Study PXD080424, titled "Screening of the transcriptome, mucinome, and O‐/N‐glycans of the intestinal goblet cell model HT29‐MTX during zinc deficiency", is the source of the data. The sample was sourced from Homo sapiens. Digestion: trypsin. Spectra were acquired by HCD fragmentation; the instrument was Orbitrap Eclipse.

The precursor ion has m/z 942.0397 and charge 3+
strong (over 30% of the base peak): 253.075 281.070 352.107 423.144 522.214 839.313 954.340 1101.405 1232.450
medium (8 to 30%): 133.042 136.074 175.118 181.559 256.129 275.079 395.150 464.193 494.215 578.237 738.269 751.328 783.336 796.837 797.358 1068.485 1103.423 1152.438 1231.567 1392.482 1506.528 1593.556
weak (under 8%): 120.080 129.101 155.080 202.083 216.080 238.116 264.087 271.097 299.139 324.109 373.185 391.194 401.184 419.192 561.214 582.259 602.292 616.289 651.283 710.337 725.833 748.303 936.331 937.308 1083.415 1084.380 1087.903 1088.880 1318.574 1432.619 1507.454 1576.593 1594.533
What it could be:
1) C(+39.99)HAAVKPGTYYSNC(+57.02)MFDTC(+57.02)NC(+57.02)ER (75%)
Measured neutral mass: 2823.097 Da
Interpreted peaks:
120.08	Imm-F
133.04	Imm-C(cam)
136.07	Imm-Y
155.08	int. PG
175.12	y1
202.08	int. SN
253.08	a2
256.13	int. PGT
275.08	int. NC(+57.02)
281.07	b2
324.11	a3
352.11	b3
395.15	a4
419.19	int. PGTY
423.14	b4
464.19	y3
494.22	a5
522.21	b5
561.21	y4-NH3
578.24	y4
582.26	int. PGTYY
616.29	b11++
651.28	b12-NH3++
738.27	y5
796.84	b14++
839.31	y6
936.33	y7-H2O
937.31	y7-NH3
954.34	y7
1068.49	b10
1083.42	y8-H2O
1084.38	y8-NH3
1087.90	y17++
1101.41	y8
1231.57	b11
1232.45	y9
1318.57	b12
1392.48	y10
1432.62	b13
1506.53	y11
1593.56	y12